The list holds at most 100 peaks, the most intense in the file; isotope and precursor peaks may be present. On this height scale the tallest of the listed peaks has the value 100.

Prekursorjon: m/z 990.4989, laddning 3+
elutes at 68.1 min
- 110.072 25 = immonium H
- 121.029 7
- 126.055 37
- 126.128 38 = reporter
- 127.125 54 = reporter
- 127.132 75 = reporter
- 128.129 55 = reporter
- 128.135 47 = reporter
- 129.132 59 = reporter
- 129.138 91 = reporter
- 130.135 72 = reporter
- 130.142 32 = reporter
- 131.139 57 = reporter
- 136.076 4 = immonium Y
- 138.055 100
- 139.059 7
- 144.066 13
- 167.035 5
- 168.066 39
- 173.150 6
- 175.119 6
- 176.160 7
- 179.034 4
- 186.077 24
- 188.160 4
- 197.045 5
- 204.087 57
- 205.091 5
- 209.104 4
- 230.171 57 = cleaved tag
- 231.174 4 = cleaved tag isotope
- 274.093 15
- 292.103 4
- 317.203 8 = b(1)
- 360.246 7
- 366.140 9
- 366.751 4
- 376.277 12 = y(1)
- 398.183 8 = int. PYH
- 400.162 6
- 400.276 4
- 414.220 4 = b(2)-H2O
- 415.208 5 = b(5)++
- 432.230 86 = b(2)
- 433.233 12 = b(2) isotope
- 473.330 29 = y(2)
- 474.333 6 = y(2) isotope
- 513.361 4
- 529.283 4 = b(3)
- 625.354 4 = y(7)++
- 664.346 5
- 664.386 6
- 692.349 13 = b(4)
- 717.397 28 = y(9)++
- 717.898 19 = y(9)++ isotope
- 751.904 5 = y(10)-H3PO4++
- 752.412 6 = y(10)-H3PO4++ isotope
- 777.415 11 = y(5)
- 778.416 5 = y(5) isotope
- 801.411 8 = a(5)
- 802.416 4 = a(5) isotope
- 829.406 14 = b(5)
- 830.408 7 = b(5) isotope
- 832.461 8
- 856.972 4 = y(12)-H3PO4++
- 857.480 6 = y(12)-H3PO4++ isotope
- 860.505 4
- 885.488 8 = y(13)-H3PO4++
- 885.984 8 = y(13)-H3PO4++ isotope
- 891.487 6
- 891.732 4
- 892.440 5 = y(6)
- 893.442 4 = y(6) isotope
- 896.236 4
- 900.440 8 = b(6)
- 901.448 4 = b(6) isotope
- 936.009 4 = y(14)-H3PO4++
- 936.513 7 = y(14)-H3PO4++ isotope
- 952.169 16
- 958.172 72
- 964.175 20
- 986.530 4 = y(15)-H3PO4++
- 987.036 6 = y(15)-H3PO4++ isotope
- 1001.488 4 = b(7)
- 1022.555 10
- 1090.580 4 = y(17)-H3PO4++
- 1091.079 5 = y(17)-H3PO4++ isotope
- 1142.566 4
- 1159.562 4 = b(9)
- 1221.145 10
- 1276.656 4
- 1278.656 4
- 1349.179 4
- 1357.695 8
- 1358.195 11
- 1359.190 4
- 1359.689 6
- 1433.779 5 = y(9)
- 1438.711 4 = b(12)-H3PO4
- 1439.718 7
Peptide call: (tmt)-SDPYHATTGPLS(ph)PSK(tmt)DC(cam)GSPK(tmt)
Estimated probability: 99%
Next best: none
Error: +4.7 ppm | Matched intensity: 64% | Bond coverage: 14 of 20 | Protein's organism: Mus musculus | Precursor neutral mass: 2968.475 Da

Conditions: Sample species: Mus musculus. The sample: method: TMT labelled, phosphopeptide enrichment, LC-MS/MS. Cleavage enzyme: trypsin. Fragmentation by HCD.